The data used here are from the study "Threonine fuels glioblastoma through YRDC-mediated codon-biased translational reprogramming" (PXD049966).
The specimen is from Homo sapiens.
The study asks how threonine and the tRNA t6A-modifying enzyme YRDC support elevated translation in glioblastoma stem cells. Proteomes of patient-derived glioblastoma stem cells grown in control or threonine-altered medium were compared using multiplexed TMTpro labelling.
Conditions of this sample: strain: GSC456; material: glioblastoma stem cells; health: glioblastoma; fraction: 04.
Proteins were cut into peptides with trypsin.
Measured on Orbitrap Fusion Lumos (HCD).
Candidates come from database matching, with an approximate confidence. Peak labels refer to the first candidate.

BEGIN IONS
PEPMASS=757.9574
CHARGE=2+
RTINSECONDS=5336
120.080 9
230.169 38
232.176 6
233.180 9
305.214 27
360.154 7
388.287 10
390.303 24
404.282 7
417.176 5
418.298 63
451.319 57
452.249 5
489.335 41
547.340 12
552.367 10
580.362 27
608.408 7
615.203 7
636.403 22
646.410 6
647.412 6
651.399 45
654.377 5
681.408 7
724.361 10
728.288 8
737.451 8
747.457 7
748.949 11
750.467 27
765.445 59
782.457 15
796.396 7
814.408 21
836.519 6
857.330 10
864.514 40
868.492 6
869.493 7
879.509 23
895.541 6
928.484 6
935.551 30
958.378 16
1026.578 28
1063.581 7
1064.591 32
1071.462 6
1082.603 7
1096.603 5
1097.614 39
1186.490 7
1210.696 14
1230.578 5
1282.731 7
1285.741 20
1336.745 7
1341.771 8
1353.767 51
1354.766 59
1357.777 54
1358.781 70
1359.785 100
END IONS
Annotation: 451.319 [y1 +K(+304.21)]; 580.362 [y2 +E]; 651.399 [y3 +A]; 750.467 [y4 +V]; 879.509 [y5 +E]; 1026.578 [y6 +F]; 1097.614 [y7 +A]; 418.298 [b1 +(+304.21)-L]; 489.335 [b2 +A]; 636.403 [b3 +F]; 765.445 [b4 +E]; 864.514 [b5 +V]; 935.551 [b6 +A]; 1064.591 [b7 +E]; 390.303 [a1]; 608.408 [a3]; 737.451 [a4]; 836.519 [a5]; 748.949 [p-H2O^2]; 120.080 [imm F]; 305.214 [cleaved tag]
Ranking:
- (+304.21)-LAFEVAEK(+304.21) | firm
Mods: a TMTpro tag on the N-terminus and a TMTpro tag on K8
Explained intensity: 48%
Bonds covered: 7 of 7
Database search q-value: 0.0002
Protein: MICAL-like protein 1 (MICALL1, Q8N3F8)
Taxon: Homo sapiens